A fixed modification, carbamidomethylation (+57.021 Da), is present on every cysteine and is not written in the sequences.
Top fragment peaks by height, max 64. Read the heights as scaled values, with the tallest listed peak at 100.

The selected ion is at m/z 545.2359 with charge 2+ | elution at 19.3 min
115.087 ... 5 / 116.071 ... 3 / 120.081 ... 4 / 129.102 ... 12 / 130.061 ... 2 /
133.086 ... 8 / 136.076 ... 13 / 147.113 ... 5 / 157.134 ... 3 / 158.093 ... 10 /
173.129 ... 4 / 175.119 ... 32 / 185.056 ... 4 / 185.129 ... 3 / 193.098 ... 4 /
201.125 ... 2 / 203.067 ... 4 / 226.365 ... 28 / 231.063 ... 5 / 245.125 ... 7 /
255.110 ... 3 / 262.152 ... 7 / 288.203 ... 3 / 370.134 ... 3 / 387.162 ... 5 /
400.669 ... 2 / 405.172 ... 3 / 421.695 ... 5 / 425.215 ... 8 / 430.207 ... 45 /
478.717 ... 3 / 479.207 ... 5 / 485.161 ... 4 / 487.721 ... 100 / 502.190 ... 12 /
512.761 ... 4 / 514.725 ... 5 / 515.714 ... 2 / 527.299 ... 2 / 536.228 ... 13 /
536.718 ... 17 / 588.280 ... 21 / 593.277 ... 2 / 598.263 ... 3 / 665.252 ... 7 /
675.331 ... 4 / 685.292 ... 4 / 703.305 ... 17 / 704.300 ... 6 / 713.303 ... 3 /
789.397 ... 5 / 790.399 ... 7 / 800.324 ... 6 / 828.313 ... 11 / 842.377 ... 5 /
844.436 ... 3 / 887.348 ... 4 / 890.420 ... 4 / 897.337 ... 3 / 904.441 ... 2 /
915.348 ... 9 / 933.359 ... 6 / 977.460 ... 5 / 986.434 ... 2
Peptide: DDRDYYSR [99%]
Formula: C45H64N14O18 | Calculated mass: 1088.4523 Da | Precursor mass error: +4.5 ppm | Observed mass: 1088.457 Da | Termini: one end was not made by the enzyme | Residues whose order the peaks leave open: none
Annotation:
y1 175.12
y2 262.15
y3 425.22
y4 588.28
y5 703.31
y6++ 430.21
y7++ 487.72
b2 231.06
b3 387.16
b4 502.19
b5 665.25
b6 828.31
b7 915.35
y1-NH3 158.09
y2-NH3 245.13
y5-H2O 685.29
y6-NH3 842.38
y6-NH3++ 421.70
y7-H2O++ 478.72
y7-NH3++ 479.21
b3-NH3 370.13
b4-NH3 485.16
b7-H2O 897.34
a2 203.07
a6 800.32
a7 887.35
precursor-H2O++ 536.23
precursor-NH3++ 536.72
int(RDYY) 598.26
imm. Y 136.08

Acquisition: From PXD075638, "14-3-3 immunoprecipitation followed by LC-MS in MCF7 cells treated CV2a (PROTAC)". The sample was sourced from Homo sapiens. Sample details: strain: MCF7; material: cells; extract: pan-14-3-3 immunoprecipitation. Proteins were cut into peptides with trypsin. Tandem mass spectra were obtained on Orbitrap Exploris 480 by means of HCD fragmentation.